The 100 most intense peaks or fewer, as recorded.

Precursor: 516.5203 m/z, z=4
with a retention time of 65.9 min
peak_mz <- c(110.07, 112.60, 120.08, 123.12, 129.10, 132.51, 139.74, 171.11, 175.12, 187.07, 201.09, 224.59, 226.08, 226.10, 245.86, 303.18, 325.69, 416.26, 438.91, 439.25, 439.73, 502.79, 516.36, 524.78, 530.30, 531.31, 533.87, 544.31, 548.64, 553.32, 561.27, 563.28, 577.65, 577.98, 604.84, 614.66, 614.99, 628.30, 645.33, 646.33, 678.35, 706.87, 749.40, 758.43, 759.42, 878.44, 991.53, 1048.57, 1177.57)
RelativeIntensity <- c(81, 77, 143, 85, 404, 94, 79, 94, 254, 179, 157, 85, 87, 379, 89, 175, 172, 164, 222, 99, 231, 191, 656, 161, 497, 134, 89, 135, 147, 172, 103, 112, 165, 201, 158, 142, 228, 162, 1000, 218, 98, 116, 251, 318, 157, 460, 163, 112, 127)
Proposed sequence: unknown
Precursor neutral mass: 2062.052 Da

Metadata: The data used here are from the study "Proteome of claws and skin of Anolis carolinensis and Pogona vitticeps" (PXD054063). Species in the dataset: Anolis carolinensis and Pogona vitticeps. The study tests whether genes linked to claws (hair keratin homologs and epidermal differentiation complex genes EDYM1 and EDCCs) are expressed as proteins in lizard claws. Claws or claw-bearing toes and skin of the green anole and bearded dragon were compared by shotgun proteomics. The sample: material: back skin. Digestion: trypsin. Acquired on Orbitrap Exploris 480 with HCD.